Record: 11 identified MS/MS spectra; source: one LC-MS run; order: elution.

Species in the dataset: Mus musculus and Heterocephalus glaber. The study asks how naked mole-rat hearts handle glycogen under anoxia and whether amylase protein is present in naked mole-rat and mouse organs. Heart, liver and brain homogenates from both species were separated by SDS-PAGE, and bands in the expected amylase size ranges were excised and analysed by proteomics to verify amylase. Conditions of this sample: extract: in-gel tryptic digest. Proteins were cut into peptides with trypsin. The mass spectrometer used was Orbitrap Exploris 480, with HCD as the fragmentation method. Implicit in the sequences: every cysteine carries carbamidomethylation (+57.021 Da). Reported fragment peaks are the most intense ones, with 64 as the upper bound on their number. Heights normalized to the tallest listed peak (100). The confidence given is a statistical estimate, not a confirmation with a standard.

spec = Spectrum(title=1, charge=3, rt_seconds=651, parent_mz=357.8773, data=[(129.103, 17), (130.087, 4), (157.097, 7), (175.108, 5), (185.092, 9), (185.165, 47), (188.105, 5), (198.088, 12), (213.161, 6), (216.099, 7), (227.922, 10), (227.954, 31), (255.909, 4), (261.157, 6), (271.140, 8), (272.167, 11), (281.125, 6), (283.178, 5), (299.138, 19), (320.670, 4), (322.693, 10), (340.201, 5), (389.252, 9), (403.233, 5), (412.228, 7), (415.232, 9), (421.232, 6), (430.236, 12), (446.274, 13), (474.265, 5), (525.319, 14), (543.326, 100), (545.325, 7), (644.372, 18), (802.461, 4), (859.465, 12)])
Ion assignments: 129.103 y1-H2O; 130.087 y1-NH3; 157.097 int VG; 185.165 a2; 198.088 int GGT-H2O; 213.161 b2; 216.099 int GGT; 261.157 y3; 272.167 y6++; 283.178 int PGK; 322.693 y7++; 340.201 int PGKG; 389.252 y4; 421.232 y10-H2O++; 430.236 y10++; 446.274 y5; 543.326 y6; 644.372 y7; 859.465 y10
Possible peptides:
1. LVGGTTPGKGGK (confidence 0.99)
Chemical formula: C46H82N14O15
Source protein: Succinate--CoA ligase [ADP/GDP-forming] subunit alpha, mitochondrial (SUCLG1, G5BVG8)
Protein positions: 82-93
Order not shown by the fragments: L1-V2, G3-T5, G10-K12

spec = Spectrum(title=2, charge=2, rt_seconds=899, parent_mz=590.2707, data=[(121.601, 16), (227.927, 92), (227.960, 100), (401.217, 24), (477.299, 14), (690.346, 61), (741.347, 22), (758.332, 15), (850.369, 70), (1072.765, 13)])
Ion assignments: 401.217 y3; 690.346 y6; 850.369 y7
Possible peptides:
1. ETVCTSTPER (confidence 0.90)
Chemical formula: C46H78N14O20S
Order not shown by the fragments: E1-V3, T5-T7, P8-R10

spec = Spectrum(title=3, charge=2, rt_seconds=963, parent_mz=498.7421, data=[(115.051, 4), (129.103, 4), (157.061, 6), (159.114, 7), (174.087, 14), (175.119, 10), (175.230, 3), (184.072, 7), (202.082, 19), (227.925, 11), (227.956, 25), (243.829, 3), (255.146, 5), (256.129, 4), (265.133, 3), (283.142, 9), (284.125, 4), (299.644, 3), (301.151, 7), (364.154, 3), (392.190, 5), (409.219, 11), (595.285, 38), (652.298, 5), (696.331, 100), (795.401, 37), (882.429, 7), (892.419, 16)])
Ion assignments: 174.087 a2; 175.119 y1; 184.072 b2-H2O; 202.082 b2; 283.142 b3-H2O; 284.125 b3-NH3; 301.151 b3; 364.154 int EYA; 392.190 y3-NH3; 409.219 y3; 595.285 y5; 696.331 y6; 795.401 y7; 882.429 y8
Possible peptides:
1. NSVTGEYAR (confidence 0.99)
Chemical formula: C41H65N13O16
Order not shown by the fragments: G5-E6, Y7-A8

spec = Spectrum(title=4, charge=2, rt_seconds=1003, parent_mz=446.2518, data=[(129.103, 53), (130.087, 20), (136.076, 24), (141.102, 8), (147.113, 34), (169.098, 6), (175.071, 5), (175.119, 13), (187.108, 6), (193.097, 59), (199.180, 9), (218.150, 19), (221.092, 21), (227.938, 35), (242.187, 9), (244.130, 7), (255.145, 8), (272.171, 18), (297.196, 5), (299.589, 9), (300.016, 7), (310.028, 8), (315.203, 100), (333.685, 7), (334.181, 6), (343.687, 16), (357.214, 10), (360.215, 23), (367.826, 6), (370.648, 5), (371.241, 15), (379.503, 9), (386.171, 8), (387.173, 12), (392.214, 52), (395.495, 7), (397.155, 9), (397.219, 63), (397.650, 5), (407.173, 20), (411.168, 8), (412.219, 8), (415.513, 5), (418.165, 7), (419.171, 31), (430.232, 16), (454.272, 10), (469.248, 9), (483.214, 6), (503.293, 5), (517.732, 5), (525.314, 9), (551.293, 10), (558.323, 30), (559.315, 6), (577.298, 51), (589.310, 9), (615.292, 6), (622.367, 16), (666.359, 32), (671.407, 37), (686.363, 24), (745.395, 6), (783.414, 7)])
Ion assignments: 129.103 y1-H2O; 130.087 y1-NH3; 136.076 imm(Y); 147.113 y1; 193.097 a2; 218.150 y2; 221.092 b2; 315.203 y3; 334.181 b3; 357.214 int LKD; 412.219 y4-H2O; 430.232 y4; 558.323 y5; 577.298 b5; 671.407 y6; 745.395 b7
Possible peptides:
1. GYLKDPAK (confidence 0.99)
Chemical formula: C41H66N10O12
Order not shown by the fragments: G1-Y2

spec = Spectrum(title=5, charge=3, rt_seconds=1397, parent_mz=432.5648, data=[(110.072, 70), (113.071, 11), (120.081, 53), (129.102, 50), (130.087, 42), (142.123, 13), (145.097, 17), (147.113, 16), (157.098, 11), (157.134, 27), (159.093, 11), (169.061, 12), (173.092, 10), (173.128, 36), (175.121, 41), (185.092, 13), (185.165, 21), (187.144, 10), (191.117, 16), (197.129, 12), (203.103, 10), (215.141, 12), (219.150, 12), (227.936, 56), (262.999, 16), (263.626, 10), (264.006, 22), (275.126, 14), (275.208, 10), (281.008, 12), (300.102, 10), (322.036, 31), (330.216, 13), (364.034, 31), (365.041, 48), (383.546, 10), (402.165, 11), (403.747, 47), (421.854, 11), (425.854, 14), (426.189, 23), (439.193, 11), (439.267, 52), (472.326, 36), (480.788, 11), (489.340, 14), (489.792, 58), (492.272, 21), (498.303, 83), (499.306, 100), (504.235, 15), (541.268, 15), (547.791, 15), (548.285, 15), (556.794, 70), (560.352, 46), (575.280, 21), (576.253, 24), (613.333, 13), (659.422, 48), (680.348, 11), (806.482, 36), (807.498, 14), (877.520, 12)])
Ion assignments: 120.081 imm(F); 129.102 y1-H2O; 130.087 y1-NH3; 147.113 y1; 169.061 b2-H2O; 300.102 b3-H2O; 330.216 y5++; 403.747 y6++; 439.267 y7++; 480.788 y8-H2O++; 489.792 y8++; 560.352 y4; 575.280 b10++; 659.422 y5; 806.482 y6; 877.520 y7
Possible peptides:
1. EGMTAFVEKRK (confidence 0.99)
Chemical formula: C56H94N16O17S
Order not shown by the fragments: E1-M3, E8-R10

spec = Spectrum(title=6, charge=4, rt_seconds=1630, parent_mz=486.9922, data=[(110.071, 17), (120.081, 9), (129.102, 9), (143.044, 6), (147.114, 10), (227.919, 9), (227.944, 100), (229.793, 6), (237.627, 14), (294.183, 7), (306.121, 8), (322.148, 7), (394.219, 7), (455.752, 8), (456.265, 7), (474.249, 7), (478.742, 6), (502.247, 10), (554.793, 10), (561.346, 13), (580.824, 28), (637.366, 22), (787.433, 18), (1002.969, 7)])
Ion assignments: 110.071 imm(H); 120.081 imm(F); 129.102 y1-H2O; 147.114 y1; 294.183 y2; 306.121 b3-H2O; 394.219 y7++; 502.247 b5-H2O; 554.793 y10++; 561.346 y5; 787.433 y7
Possible peptides:
1. EGHPVTSEPSHPEPAVFK (confidence 0.90)
Chemical formula: C87H129N23O28
Order not shown by the fragments: E1-E8, P9-H11, P12-E13, P14-V16

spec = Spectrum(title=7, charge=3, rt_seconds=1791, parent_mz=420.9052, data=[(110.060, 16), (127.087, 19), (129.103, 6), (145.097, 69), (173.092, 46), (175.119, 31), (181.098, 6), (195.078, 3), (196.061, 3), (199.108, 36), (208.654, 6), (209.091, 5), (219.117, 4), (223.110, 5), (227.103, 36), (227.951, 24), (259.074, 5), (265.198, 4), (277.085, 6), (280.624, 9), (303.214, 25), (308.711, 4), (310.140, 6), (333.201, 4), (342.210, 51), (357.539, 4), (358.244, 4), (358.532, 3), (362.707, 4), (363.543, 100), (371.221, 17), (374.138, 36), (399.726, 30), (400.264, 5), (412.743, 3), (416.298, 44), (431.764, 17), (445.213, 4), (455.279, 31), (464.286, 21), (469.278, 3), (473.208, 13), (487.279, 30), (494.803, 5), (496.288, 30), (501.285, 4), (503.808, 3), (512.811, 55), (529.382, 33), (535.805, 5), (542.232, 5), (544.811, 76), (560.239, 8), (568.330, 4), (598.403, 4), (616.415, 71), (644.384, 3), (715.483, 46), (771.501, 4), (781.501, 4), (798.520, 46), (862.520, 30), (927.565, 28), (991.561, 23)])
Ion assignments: 145.097 a2; 173.092 b2; 175.119 y1; 181.098 int TP-H2O; 199.108 int TP; 208.654 y3++; 209.091 int PE-H2O; 227.103 int PE; 259.074 int EM(+15.99)-H2O; 265.198 y4++; 277.085 int EM(+15.99); 303.214 y2; 308.711 y5++; 358.244 y6++; 363.543 y9+++; 374.138 int PEM(+15.99); 416.298 y3; 431.764 y7++; 464.286 y8-CH4SO++; 473.208 int PEM(+15.99)V; 487.279 y8-H2O++; 496.288 y8++; 512.811 y9-CH4SO++; 529.382 y4; 535.805 y9-H2O++; 544.811 y9++; 560.239 int PEM(+15.99)VS; 598.403 y5-H2O; 616.415 y5; 715.483 y6; 798.520 y7-CH4SO; 862.520 y7; 927.565 y8-CH4SO; 991.561 y8
Possible peptides:
1. ATPEM(+15.99)VSLLKR (confidence 0.99)
Chemical formula: C54H97N15O17S
Order not shown by the fragments: A1-T2

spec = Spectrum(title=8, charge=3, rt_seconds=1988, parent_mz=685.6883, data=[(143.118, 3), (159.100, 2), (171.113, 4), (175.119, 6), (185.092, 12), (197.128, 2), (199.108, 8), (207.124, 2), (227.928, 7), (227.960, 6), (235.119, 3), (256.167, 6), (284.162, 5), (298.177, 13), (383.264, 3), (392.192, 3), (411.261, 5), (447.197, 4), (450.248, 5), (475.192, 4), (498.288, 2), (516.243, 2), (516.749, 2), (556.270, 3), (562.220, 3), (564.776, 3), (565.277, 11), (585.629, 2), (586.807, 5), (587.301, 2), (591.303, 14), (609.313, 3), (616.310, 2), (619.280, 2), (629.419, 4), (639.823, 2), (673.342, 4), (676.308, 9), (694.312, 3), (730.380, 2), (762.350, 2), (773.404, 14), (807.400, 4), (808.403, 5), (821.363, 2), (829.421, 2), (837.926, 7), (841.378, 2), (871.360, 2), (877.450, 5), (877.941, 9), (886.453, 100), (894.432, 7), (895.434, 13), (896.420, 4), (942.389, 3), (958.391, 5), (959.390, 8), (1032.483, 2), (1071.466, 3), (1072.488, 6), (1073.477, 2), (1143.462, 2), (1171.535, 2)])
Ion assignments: 143.118 int AV-CO; 171.113 int AV; 175.119 y1; 185.092 b2; 197.128 int VP; 256.167 a3; 284.162 b3; 591.303 y15+++; 609.313 y10++; 629.419 y5; 673.342 y11++; 773.404 y13++; 829.421 y14-NH3++; 837.926 y14++; 877.450 y15-H2O++; 877.941 y15-NH3++; 886.453 y15++
Possible peptides:
1. (+42.01)-AAVPESLQSQEEDRGKLR (confidence 0.90)
Chemical formula: C85H143N27O32
Source protein: Sorting nexin (SNX5, A0A0P6JDG7)
Protein positions: 2-19
Order not shown by the fragments: A1-A2, S6-L7, S9-D13, R14-L17

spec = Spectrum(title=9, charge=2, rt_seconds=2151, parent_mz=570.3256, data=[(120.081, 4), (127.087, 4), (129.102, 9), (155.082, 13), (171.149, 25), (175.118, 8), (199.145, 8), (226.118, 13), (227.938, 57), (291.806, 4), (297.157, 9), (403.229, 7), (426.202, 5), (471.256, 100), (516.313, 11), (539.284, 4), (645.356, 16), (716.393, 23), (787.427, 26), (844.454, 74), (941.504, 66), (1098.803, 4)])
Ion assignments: 127.087 int PG-CO; 155.082 int PG; 171.149 a2; 175.118 y1; 199.145 b2; 226.118 int PGA; 297.157 int PGAA; 403.229 y3; 471.256 y9++; 516.313 y4; 539.284 int PGAAEL; 645.356 y5; 716.393 y6; 787.427 y7; 844.454 y8; 941.504 y9
Possible peptides:
1. VVPGAAELVER (confidence 0.99)
Chemical formula: C50H86N14O16
Order not shown by the fragments: V9-E10

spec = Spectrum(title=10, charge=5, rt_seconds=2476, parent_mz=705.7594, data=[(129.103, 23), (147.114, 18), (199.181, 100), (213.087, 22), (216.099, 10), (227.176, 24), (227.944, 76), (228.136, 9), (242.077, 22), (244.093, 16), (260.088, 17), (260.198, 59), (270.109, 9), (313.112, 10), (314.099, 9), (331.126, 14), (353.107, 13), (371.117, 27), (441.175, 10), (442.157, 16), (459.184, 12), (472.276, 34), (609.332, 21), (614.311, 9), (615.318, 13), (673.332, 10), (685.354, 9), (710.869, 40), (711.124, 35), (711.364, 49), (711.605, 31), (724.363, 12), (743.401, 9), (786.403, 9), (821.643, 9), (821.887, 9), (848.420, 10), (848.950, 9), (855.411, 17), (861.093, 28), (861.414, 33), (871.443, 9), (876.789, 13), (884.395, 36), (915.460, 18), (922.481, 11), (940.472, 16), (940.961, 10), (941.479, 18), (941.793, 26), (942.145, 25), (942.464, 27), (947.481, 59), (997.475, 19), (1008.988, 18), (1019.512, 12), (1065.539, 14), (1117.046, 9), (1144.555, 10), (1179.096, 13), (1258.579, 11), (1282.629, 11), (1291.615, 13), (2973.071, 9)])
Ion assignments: 129.103 y1-H2O; 147.114 y1; 199.181 a2; 216.099 int SGA; 227.176 b2; 242.077 int DSG-H2O; 260.088 int DSG; 260.198 y2; 270.109 int PDG; 313.112 int QDS-H2O; 331.126 int QDS; 472.276 y4; 609.332 y5; 614.311 b6; 685.354 b7; 724.363 y6; 786.403 y20+++; 876.789 y23+++; 884.395 y7; 940.472 y16++; 947.481 y25+++; 997.475 y8; 1008.988 y17++; 1065.539 y18++; 1144.555 y9; 1179.096 y20++; 1258.579 y10; 1282.629 b13
Possible peptides:
1. LIQDSGAPDGTLNIIHGKHEAVNFICDHPDIK (confidence 0.99)
Chemical formula: C154H242N44O49S
Order not shown by the fragments: Q3-G6, P8-D9, G10-L12, G17-V22, P29-D30

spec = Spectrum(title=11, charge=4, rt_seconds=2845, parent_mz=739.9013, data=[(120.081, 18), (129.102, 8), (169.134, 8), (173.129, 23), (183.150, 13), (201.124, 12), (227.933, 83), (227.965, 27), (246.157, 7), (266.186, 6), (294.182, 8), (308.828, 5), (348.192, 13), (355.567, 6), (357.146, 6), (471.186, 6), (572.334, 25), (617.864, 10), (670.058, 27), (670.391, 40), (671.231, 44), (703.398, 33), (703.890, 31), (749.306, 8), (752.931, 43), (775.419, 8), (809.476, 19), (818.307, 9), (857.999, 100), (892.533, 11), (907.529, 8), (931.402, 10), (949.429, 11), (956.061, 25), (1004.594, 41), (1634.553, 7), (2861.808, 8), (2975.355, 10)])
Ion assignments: 120.081 imm(F); 173.129 a2; 201.124 b2; 294.182 int PPV; 348.192 b3; 572.334 y15+++; 617.864 y10++; 670.058 y18+++; 670.391 y18+++ 13C; 703.398 y12++; 752.931 y13++; 809.476 y14++; 857.999 y15++; 892.533 y8; 907.529 y16++; 949.429 b9; 956.061 y17++; 1004.594 y18++
Possible peptides:
1. SIFASAENEPPVPLVGNWRPPQPLKGR (confidence 0.90)
Chemical formula: C135H210N38O37
Order not shown by the fragments: S1-I2, A4-E9, G16-N17, W18-R19, P20-R27